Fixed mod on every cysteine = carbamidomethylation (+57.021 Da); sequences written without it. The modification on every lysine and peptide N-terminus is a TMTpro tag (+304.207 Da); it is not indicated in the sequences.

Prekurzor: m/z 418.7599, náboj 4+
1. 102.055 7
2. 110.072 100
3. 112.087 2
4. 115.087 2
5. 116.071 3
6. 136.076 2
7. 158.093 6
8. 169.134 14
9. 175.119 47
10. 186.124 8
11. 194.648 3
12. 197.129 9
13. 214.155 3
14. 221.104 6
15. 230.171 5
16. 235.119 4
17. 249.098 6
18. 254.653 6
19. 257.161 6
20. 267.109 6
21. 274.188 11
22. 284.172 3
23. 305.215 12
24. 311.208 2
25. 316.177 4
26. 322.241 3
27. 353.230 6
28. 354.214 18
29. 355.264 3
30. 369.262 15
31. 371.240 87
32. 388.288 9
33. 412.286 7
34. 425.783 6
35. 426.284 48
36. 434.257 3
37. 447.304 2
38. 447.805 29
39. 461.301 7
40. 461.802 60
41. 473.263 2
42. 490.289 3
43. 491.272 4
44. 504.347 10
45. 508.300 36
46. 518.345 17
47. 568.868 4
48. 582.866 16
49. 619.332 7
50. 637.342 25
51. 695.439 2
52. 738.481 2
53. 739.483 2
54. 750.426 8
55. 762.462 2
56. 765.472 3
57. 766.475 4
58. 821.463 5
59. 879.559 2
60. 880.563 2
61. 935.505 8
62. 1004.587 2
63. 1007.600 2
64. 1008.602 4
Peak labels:
E immonium: 102.055
H immonium: 110.072
R-NH3 immonium: 112.087
y1-NH3: 158.093
int PV-CO: 169.134
y1: 175.119
y3²⁺: 186.124
int PV: 197.129
int HP: 235.119
int EH-H2O: 249.098
y4²⁺: 254.653
y2-NH3: 257.161
int EH: 267.109
y2: 274.188
cleaved tag: 305.215
y3-H2O: 353.230
y3-NH3: 354.214
b1²⁺: 369.262
y3: 371.240
b2²⁺: 426.284
b3²⁺: 461.802
y4-H2O: 490.289
y4-NH3: 491.272
y4: 508.300
b4²⁺: 518.345
b5²⁺: 582.866
y5-H2O: 619.332
y5: 637.342
y6: 750.426
y7: 821.463
y8: 935.505
Assignment: KNAIEHPVR 0.99
PTMs: only the fixed ones
Chemical formula: C62[13C]14H128N18[15N]4O19
Theoretical neutral mass: 1671.0077 Da
Precursor error: +1.7 ppm
Intensity explained: 80%
Backbone bonds with an ion: 8 of 8
Protein: Transmembrane 9 superfamily member 2 (TM9SF2, Q99805)
Observed mass: 1671.010 Da
Order not shown by the fragments: none

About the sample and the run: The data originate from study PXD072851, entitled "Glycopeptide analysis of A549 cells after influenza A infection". The sample: organism: Homo sapiens; influenza A virus; strain: A549; material: cells; fraction: F13. Cleavage enzyme: trypsin. The fragmentation method was HCD.